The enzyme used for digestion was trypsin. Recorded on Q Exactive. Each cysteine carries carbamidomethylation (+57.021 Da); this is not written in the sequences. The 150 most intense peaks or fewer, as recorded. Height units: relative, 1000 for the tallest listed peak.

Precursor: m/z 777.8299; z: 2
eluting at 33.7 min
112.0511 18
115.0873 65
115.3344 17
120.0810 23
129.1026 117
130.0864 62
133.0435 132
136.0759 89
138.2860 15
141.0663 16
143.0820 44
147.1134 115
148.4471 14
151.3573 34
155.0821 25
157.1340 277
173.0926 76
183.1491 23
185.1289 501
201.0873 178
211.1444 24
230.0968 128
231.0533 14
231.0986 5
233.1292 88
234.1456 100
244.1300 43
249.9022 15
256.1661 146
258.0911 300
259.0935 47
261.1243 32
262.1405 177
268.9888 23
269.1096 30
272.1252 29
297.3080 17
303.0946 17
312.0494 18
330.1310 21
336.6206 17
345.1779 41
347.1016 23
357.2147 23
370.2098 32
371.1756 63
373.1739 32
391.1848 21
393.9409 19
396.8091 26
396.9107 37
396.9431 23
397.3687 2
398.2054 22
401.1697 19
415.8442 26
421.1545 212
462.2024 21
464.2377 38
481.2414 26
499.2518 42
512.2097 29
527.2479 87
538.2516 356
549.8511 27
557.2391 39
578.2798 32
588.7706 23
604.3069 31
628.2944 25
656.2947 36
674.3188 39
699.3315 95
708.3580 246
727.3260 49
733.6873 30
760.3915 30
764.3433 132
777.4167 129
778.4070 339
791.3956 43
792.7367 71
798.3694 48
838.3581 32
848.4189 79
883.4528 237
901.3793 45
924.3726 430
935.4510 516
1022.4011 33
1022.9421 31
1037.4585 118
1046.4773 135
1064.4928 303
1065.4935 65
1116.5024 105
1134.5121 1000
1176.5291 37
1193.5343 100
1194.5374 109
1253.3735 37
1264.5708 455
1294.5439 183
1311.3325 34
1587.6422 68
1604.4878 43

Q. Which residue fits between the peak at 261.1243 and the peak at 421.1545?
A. gap=160.0302; residue=cysteine (C) with carbamidomethylation; residue mass=160.0306

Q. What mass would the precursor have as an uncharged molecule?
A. 1553.645 Da, where the mass equals 2 times (m/z − 1.00728).

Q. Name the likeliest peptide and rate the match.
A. YPCPICGENTESK [0.99]

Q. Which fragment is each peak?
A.
m/z 1134.5121: y_10
m/z 924.3726: y_8
m/z 421.1545: b_3
m/z 1294.5439: y_11
m/z 133.0435: imm(C(cam))
m/z 764.3433: y_7
m/z 1037.4585: y_9
m/z 129.1026: y_1-H2O
m/z 147.1134: y_1
m/z 1116.5024: y_10-H2O
m/z 234.1456: y_2
m/z 136.0759: imm(Y)
m/z 233.1292: a_2
m/z 371.1756: internal CPI
m/z 130.0864: y_1-NH3
m/z 345.1779: y_3-H2O
m/z 557.2391: internal PICGE
m/z 464.2377: y_4
m/z 261.1243: b_2
m/z 578.2798: y_5
m/z 347.1016: internal CGE

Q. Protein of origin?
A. Cytidylyltransferase (FUT82_00120, A0A0B7GWJ9, Treponema phagedenis), residues 545 to 557.

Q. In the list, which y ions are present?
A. y1, y2, y4, y5, y7, y8, y9, y10 and y11.

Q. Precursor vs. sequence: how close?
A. From the calculated m/z, 777.8318, an error of -2.4 ppm follows.